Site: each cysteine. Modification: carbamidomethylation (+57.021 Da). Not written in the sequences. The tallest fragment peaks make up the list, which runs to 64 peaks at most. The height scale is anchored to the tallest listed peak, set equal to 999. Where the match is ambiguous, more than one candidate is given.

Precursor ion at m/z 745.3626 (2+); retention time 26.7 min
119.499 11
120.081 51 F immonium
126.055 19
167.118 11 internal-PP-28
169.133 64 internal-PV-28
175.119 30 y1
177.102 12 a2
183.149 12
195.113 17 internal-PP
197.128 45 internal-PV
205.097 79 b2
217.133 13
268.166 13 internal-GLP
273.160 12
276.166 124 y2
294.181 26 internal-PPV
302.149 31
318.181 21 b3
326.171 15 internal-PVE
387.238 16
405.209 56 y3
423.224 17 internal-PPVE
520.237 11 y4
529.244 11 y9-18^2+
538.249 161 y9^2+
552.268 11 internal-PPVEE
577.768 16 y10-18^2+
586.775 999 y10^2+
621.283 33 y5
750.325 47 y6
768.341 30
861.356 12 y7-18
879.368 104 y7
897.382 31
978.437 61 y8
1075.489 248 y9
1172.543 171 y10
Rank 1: FGLPPVEETDETR
Conf.: 99%
Calculated monoisotopic mass: 1488.7096 Da; Error: +0.7 ppm; Matched intensity: 93%; Bond coverage: 11 of 12; Species: Acetivibrio thermocellus

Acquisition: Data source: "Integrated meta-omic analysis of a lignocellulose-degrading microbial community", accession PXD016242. Proteins were digested with trypsin. How were the spectra acquired? On Q Exactive, using HCD.